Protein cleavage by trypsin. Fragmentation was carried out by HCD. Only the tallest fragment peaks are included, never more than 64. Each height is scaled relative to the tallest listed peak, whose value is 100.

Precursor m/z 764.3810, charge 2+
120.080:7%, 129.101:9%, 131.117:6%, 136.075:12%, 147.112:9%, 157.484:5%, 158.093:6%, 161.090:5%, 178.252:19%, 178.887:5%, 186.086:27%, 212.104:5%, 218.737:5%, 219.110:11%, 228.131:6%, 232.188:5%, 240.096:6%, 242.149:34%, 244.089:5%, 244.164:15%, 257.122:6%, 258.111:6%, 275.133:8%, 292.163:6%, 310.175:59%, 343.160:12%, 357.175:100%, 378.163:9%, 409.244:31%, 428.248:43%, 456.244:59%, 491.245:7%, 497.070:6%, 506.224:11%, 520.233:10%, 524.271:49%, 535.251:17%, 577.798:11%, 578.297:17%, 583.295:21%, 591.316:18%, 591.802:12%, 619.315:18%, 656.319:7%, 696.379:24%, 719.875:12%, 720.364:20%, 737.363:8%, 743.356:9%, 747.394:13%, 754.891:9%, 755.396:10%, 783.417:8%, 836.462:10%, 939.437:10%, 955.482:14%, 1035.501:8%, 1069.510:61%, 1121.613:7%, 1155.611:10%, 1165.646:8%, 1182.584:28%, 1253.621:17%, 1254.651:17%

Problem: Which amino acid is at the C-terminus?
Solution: Alanine, written A.

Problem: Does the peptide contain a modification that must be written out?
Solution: Nope.

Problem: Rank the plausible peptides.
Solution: FAVQHISGDGGLANAA - 99%

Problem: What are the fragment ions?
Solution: 161.090 y2, 275.133 y3, 219.110 b2, 583.295 b5, 696.379 b6, 783.417 b7, 955.482 b9, 1069.510 b11, 535.251 b11^2, 1182.584 b12, 591.802 b12^2, 1253.621 b13, 257.122 y3-H2O, 258.111 y3-NH3, 228.131 internal GGL, 242.149 internal GLA, 343.160 internal DGGL, 120.080 imm F

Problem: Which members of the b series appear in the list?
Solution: b2, b5, b6, b7, b9, b11, b12 and b13.

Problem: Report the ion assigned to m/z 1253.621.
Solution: m/z 1253.621: b13, the first 13 residues (FAVQHISGDGGLA), charge 1+.